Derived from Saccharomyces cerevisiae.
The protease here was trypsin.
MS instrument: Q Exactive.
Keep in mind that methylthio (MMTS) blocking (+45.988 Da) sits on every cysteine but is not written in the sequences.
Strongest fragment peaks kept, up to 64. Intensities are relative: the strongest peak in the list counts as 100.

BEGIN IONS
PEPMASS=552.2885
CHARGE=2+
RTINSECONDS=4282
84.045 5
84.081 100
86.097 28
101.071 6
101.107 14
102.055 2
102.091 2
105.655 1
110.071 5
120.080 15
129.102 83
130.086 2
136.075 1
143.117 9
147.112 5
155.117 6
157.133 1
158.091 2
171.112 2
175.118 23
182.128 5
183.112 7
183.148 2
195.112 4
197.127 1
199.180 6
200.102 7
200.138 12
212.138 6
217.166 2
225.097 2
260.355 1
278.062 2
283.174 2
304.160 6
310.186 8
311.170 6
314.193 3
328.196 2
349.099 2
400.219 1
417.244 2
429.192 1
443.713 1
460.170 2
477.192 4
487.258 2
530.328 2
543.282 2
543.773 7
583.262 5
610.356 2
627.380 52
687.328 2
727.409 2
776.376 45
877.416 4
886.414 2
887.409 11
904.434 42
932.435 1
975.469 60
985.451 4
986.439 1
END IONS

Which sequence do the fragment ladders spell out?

With a charge of 2+, the precursor at m/z 552.2885 amounts to 1102.562 Da as a neutral molecule.

Starting from water plus a proton (19.018), the y series reads from the C-terminus:
y1 175.118: +156.100 = R
y2 304.160: +129.042 = E
y3 417.244: +113.084 = L/I
y4 530.328: +113.084 = L/I
y5 627.380: +97.052 = P
y6 776.376: +148.996 = C(+45.99)
y7 904.434: +128.058 = Q
y8 975.469: +71.035 = A
The gap from the last y ion to the whole peptide (MH+) is 128.10, which corresponds to K

b ladder, read from the N-terminal end, beginning with a proton (1.007):
b2 200.138: +199.131 = perhaps A + K (order unknown)
b3 328.196: +128.058 = Q
b4 477.192: +148.996 = C(+45.99)
b6 687.328: +210.136 = perhaps L/I + P (order unknown)
From the last b ion to the whole peptide (MH+, less water): 398.23 = a gap that this step does not resolve

matched_peptide = KAQCPIIER; calculated_mass = 1102.563 Da. The ladders do not distinguish L from I.

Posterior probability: 0.99
Labelled peaks:
mz,ion
84.045,Imm-E-H2O
84.081,Imm-K-NH3
86.097,Imm-L/I
101.071,Imm-Q
101.107,a1
102.055,Imm-E
158.091,y1-NH3
175.118,y1
182.128,b2-H2O
183.112,b2-NH3
200.102,internal AQ
200.138,b2
278.062,internal QC
304.160,y2
310.186,b3-H2O
311.170,b3-NH3
314.193,y5^2+
328.196,b3
349.099,internal AQC
400.219,y3-NH3
417.244,y3
443.713,y7-H2O^2+
460.170,b4-NH3
477.192,b4
530.328,y4
543.282,parent-H2O^2+
543.773,parent-NH3^2+
610.356,y5-NH3
627.380,y5
687.328,b6
776.376,y6
887.409,y7-NH3
904.434,y7
975.469,y8